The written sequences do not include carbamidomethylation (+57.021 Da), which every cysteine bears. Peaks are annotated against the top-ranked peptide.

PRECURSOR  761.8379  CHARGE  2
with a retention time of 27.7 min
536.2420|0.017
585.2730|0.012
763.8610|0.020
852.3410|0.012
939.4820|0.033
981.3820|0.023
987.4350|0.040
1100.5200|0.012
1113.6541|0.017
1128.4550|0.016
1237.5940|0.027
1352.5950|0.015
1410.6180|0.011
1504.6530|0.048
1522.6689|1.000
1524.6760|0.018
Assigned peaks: y8 (987.44), y9 (1100.52), y11 (1352.60), b5 (536.24), b8 (852.34), b9 (981.38), b10 (1128.46), prec (1522.67)
Leading candidate: [Acetyl]-AGDHLSNDEFFTK
Match confidence: 0.90
PTMs: acetylation on the N-terminus; Monoisotopic mass: 1521.6736 Da; Bond coverage: 6 of 12; Protein match: Signal recognition particle subunit SRP14 (PDIGIT_LOCUS8042, A0A9W4UHT8); Position in protein: 2-14; Neutral mass: 1521.661 Da; Order taken from the database: A1-G2, D3-H4, S6-D8, F11-K13

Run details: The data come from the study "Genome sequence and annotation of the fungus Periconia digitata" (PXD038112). Sampled organism(s): Periconia digitata. The sample: strain: Y3 (CNCM I-4278); material: mycelium. Proteolysis was carried out with trypsin. Instrument = timsTOF Pro.